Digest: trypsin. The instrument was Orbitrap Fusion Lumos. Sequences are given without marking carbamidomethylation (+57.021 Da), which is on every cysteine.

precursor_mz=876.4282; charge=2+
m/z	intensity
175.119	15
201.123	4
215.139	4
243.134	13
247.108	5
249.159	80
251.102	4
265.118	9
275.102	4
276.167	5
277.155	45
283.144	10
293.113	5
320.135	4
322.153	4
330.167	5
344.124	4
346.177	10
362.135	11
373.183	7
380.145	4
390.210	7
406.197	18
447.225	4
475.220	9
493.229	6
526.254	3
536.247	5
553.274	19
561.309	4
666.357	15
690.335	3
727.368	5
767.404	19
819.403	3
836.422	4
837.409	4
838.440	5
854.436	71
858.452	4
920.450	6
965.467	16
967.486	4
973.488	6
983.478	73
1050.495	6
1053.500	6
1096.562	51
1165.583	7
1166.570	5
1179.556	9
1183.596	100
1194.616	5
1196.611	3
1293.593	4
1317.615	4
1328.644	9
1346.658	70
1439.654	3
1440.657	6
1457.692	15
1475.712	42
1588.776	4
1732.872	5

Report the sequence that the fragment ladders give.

The precursor, m/z 876.4282 with charge state 2+, has neutral mass 1750.842 Da.

For the y series, read from the C-terminus and start from water plus a proton (19.018):
y1 175.119: +156.101 = R
y2 276.167: +101.048 = T
y3 390.210: +114.043 = N
y4 553.274: +163.064 = Y
y5 666.357: +113.083 = L/I
y6 767.404: +101.047 = T
y7 854.436: +87.032 = S
y8 983.478: +129.042 = E
y9 1096.562: +113.084 = L/I
y10 1183.596: +87.034 = S
y11 1346.658: +163.062 = Y
y12 1475.712: +129.054 = E
What remains between the final y ion and the whole peptide (MH+)? 276.14 = a gap that could be L/I + Y

From a start of one proton (1.007), the b ions read from the N-terminal end:
b2 277.155: +276.148 = a gap that could be L/I + Y
b3 406.197: +129.042 = E

Combined: [gap 276.148]EYSLESTLYNTR. These steps give only the mass of each gap. I and L are not distinguished.

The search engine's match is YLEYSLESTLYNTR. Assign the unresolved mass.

Gap 276.148 -> YL (276.147)
Peptide mass: 1750.841 Da (calculated).

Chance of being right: 99%
Assigned peaks:
mz,ion
175.119,y1
201.123,int(SL)
215.139,int(TL)
243.134,int(LE)
249.159,a2
251.102,int(YS)
265.118,int(EY-CO)
275.102,int(EY-H2O)
276.167,y2
277.155,b2
293.113,int(EY)
330.167,int(SLE)
362.135,int(EYS-H2O)
373.183,y3-NH3
380.145,int(EYS)
390.210,y3
406.197,b3
493.229,int(LEYS)
536.247,y4-NH3
553.274,y4
666.357,y5
767.404,y6
836.422,y7-H2O
837.409,y7-NH3
854.436,y7
965.467,y8-H2O
983.478,y8
1096.562,y9
1165.583,y10-H2O
1166.570,y10-NH3
1183.596,y10
1328.644,y11-H2O
1346.658,y11
1457.692,y12-H2O
1475.712,y12
1588.776,y13